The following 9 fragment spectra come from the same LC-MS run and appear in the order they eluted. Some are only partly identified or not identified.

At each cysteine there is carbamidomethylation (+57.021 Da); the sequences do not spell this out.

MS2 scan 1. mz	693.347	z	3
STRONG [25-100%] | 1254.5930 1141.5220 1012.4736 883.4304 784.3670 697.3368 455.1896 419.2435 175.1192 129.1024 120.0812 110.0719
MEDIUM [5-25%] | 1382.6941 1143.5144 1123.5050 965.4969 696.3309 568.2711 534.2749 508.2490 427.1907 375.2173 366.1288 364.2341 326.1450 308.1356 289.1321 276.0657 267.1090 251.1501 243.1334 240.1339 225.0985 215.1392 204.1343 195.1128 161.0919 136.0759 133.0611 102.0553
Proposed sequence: TSHEIQKIEEVSYDIMR
Chance of being right: 99%
Alternative assignments: none found
Share of listed intensity explained: 78%; Bonds covered: 13 of 16; Neutral mass: 2077.019 Da
Peaks accounted for:
175.1192  y1 +R
419.2435  y3 +IM
534.2749  y4 +D
697.3368  y5 +Y
784.3670  y6 +S
883.4304  y7 +V
1012.4736  y8 +E
1141.5220  y9 +E
1254.5930  y10 +I
1382.6941  y11 +K
326.1450  b3 +TSH
455.1896  b4 +E
568.2711  b5 +I
696.3309  b6 +Q
289.1321  y2-NH3
1123.5050  y9-H2O
308.1356  b3-H2O
161.0919  a2
427.1907  a4
215.1392  int(EI-CO)
225.0985  int(SH)
243.1334  int(EI)
267.1090  int(HE)
366.1288  int(SYD)
508.2490  int(HEIQ)
102.0553  imm(E)
110.0719  imm(H)
136.0759  imm(Y)

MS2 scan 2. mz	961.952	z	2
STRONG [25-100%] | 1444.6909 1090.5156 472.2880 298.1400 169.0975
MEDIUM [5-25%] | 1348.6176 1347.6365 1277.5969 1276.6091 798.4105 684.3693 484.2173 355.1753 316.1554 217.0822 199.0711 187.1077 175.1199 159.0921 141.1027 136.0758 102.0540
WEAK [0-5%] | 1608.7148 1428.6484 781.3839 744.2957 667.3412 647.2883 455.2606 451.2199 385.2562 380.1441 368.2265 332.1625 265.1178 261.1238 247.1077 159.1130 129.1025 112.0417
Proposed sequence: VSEYPAWEYNPDSPIR
Chance of being right: 99%
Alternative assignments: none found
Share of listed intensity explained: 90%; Bonds covered: 11 of 15; Neutral mass: 1921.889 Da
Peaks accounted for:
175.1199  y1 +R
385.2562  y3 +PI
472.2880  y4 +S
684.3693  y6 +PD
798.4105  y7 +N
1090.5156  y9 +EY
1276.6091  y10 +W
1347.6365  y11 +A
1444.6909  y12 +P
187.1077  b2 +VS
316.1554  b3 +E
368.2265  y3-NH3
455.2606  y4-NH3
667.3412  y6-NH3
781.3839  y7-NH3
169.0975  b2-H2O
298.1400  b3-H2O
159.1130  a2
199.0711  int(SE-H2O)
217.0822  int(SE)
261.1238  int(YP)
332.1625  int(YPA)
355.1753  int(PAW)
380.1441  int(SEY)
484.2173  int(PAWE)
647.2883  int(PAWEY)
102.0540  imm(E)
136.0758  imm(Y)
159.0921  imm(W)

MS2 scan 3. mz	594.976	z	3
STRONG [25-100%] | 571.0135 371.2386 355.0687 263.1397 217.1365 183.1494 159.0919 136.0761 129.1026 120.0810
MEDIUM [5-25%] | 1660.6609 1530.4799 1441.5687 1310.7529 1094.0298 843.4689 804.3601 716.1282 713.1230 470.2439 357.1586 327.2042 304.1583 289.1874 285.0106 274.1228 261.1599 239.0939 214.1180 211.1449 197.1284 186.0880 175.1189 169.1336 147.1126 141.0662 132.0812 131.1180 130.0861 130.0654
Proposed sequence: LCPVPIWIDDEGVAAK
Chance of being right: 90%
Alternative assignments: none found
Share of listed intensity explained: 21%; Bonds covered: 4 of 15; Neutral mass: 1781.906 Da
Peaks accounted for:
147.1126  y1 +K
289.1874  y3 +AA
274.1228  b2 +LC
470.2439  b4 +PV
129.1026  y1-H2O
130.0861  y1-NH3
159.0919  imm(W)

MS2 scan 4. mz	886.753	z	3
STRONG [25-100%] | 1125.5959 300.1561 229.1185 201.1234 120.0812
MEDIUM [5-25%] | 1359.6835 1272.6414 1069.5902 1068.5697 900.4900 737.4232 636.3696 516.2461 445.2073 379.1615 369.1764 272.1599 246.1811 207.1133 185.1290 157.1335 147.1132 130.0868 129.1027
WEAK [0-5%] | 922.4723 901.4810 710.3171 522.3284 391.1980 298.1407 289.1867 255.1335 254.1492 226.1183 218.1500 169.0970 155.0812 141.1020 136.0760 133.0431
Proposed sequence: KDCIVNIGGFLCMNDDELFQAAK
Chance of being right: 60%
Alternative assignments: other 40%
Neutral mass: 2657.237 Da
Peaks accounted for:
147.1132  y1 +K
218.1500  y2 +A
289.1867  y3 +A
129.1027  y1-H2O
130.0868  y1-NH3
201.1234  y2-NH3
272.1599  y3-NH3
226.1183  b2-H2O
120.0812  imm(F)
133.0431  imm(C(cam))

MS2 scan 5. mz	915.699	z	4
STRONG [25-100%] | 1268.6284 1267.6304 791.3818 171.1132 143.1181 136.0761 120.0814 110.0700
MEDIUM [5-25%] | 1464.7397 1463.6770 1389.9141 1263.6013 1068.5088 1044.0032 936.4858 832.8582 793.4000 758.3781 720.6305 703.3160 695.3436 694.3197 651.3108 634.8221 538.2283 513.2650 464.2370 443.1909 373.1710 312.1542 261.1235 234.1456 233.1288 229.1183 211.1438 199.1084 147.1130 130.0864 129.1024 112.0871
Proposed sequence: GLIDDGIHPPTM(+15.99)YFPLIVHEALM(+15.99)FEPTETESK
Chance of being right: 90%
Alternative assignments: none found
Share of listed intensity explained: 60%; Bonds covered: 7 of 31; Neutral mass: 3658.767 Da
Peaks accounted for:
147.1130  y1 +K
234.1456  y2 +S
464.2370  y4 +TE
694.3197  y6 +TE
791.3818  y7 +P
171.1132  b2 +GL
1263.6013  b12
129.1024  y1-H2O
130.0864  y1-NH3
143.1181  a2
199.1084  int(PT)
211.1438  int(PL)
229.1183  int(ID)
110.0700  imm(H)
120.0814  imm(F)
136.0761  imm(Y)

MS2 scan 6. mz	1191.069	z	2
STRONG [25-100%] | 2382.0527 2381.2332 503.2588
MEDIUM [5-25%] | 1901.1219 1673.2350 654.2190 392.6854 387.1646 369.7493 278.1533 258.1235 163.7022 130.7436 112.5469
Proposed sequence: AWEILAEDAPM(+15.99)YIMDIPQMK
Chance of being right: 30%
Alternative assignments: AWEILAEDAPMYIM(+15.99)DIPQMK 30%; other 40%
The fragments leave the site open.
Neutral mass: 2380.123 Da
Peaks accounted for under the best match:
278.1533  y2 +MK
503.2588  y4 +PQ
258.1235  b2 +AW
387.1646  b3 +E

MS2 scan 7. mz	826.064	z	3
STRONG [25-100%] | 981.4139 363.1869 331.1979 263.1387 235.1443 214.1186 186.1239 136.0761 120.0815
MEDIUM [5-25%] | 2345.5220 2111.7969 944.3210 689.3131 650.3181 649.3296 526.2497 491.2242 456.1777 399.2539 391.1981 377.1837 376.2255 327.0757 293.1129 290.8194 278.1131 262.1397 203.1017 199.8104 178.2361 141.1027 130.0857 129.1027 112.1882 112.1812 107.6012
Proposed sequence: NVYNIMGSFLGLSVYEYYTDK
Chance of being right: 90%
Alternative assignments: none found
Share of listed intensity explained: 72%; Bonds covered: 8 of 20; Neutral mass: 2475.170 Da
Peaks accounted for:
262.1397  y2 +DK
363.1869  y3 +T
526.2497  y4 +Y
689.3131  y5 +Y
981.4139  y7 +YE
214.1186  b2 +NV
377.1837  b3 +Y
491.2242  b4 +N
129.1027  y1-H2O
130.0857  y1-NH3
186.1239  a2
235.1443  int(VY-CO)
263.1387  int(VY)
278.1131  int(YN)
293.1129  int(YE)
391.1981  int(YNI)
456.1777  int(YEY)
120.0815  imm(F)
136.0761  imm(Y)

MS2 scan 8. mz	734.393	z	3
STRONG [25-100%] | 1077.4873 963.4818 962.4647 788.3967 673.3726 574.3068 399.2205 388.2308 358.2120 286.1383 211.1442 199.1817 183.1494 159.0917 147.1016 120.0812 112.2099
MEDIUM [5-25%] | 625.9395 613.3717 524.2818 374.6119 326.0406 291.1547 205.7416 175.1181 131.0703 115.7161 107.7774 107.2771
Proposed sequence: LIGDIPIFAALDSSDVWVNR
Chance of being right: 90%
Alternative assignments: none found
Share of listed intensity explained: 72%; Bonds covered: 8 of 19; Neutral mass: 2200.157 Da
Peaks accounted for:
175.1181  y1 +R
388.2308  y3 +VN
574.3068  y4 +W
673.3726  y5 +V
788.3967  y6 +D
962.4647  y8 +SS
1077.4873  y9 +D
399.2205  b4
199.1817  a2
183.1494  int(IP-CO)
211.1442  int(IP)
286.1383  int(IGD)
358.2120  int(PIF)
120.0812  imm(F)
159.0917  imm(W)

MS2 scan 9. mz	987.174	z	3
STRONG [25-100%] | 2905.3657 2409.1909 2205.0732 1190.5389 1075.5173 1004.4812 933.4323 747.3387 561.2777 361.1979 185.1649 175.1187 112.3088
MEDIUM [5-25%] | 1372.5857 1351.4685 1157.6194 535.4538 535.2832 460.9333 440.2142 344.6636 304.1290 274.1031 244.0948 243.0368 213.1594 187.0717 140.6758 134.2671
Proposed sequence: VIQDPVAIYSALLSGEIDAASVADAEWR
Chance of being right: 90%
Alternative assignments: none found
Share of listed intensity explained: 61%; Bonds covered: 9 of 27; Neutral mass: 2958.500 Da
Peaks accounted for:
175.1187  y1 +R
361.1979  y2 +W
561.2777  y4 +AE
747.3387  y6 +AD
1004.4812  y9 +ASV
1075.5173  y10 +A
1190.5389  y11 +D
213.1594  b2 +VI
1157.6194  b11
535.2832  b5-H2O
185.1649  a2
187.0717  int(GE)
244.0948  int(QD)
274.1031  int(SGE)
440.2142  int(QDPV)

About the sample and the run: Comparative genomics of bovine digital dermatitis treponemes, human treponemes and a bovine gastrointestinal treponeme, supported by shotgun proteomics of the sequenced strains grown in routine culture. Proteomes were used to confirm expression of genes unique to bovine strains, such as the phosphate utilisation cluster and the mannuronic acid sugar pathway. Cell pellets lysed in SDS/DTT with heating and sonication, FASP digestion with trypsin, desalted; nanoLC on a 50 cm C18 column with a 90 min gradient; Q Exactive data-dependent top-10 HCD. Sample details: organism: Treponema pedis; material: cell pellet. Proteins were cut into peptides with trypsin. Spectrometer: Q Exactive.